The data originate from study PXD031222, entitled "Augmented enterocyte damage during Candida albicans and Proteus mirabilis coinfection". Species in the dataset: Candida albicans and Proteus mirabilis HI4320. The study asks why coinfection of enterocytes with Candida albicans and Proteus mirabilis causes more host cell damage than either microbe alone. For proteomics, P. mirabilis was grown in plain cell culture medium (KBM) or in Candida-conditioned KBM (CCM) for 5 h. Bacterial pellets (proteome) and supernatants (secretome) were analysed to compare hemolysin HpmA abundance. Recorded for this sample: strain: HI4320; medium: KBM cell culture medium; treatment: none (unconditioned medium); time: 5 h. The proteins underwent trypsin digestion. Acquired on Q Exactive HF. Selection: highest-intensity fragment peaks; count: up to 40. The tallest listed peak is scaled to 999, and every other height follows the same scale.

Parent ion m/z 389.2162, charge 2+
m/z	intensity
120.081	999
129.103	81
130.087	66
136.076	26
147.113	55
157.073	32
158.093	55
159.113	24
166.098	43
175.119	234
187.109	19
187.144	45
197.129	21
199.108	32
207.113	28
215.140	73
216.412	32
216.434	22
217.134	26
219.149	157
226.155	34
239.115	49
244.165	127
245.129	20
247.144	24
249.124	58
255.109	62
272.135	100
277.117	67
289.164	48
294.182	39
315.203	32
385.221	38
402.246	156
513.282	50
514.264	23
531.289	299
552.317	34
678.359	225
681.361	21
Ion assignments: immonium F at 120.081 | y1-NH3 at 158.093 | y1 at 175.119 | y4-NH3 2+ at 207.113 | a2 at 219.149 | b2 at 247.144 | int(FT) at 249.124 | y5-H2O at 513.282 | y5-NH3 at 514.264 | y5 at 531.289 | y6 at 678.359
Matches:
1. VFTSAPR (leaning, 75%)